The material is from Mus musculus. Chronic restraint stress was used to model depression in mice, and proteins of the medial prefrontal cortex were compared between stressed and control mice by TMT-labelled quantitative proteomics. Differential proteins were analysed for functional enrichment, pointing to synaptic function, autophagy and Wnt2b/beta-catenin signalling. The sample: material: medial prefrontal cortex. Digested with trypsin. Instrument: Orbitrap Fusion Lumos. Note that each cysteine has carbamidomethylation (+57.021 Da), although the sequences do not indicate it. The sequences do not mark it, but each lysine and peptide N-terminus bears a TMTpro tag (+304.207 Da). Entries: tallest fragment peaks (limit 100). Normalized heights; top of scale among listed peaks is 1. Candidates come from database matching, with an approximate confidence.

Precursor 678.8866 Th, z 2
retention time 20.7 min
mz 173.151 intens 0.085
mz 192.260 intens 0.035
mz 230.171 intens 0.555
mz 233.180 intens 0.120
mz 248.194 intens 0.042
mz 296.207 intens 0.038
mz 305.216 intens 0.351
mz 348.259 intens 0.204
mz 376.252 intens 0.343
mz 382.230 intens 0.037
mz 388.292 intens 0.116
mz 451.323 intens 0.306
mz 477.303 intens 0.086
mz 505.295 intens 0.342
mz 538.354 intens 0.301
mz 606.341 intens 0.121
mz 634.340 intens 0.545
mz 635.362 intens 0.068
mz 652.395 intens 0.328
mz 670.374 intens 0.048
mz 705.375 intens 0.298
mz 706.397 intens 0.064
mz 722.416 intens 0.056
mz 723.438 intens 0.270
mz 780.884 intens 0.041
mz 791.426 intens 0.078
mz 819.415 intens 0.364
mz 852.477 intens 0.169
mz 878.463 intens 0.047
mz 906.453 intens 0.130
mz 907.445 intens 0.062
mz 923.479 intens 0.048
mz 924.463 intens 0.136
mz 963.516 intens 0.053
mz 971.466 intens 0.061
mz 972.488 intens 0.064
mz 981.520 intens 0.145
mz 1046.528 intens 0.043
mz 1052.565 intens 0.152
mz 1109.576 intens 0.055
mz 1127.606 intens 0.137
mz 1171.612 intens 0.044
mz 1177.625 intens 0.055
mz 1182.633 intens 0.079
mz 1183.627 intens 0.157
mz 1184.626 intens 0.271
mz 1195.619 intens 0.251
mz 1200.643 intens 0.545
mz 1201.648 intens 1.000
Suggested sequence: AEEANSK (near certain)
Mods: only the fixed ones
Chemical formula: C45[13C]14H99N11[15N]4O20
Calculated monoisotopic mass: 1355.7542 Da
Precursor error: +3.3 ppm
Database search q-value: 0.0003
Observed mass: 1355.759 Da
Residues the ladder does not order: none
Annotated peaks: [(634.340, "b3"), (819.415, "b5"), (305.216, "tag ion"), (376.252, "b1"), (505.295, "b2"), (652.395, "y3"), (451.323, "y1"), (538.354, "y2"), (705.375, "b4"), (723.438, "y4"), (348.259, "a1"), (852.477, "y5"), (981.520, "y6"), (906.453, "b6"), (606.341, "a3"), (477.303, "a2"), (791.426, "a5"), (963.516, "y6-18"), (670.374, "parent-17^2")]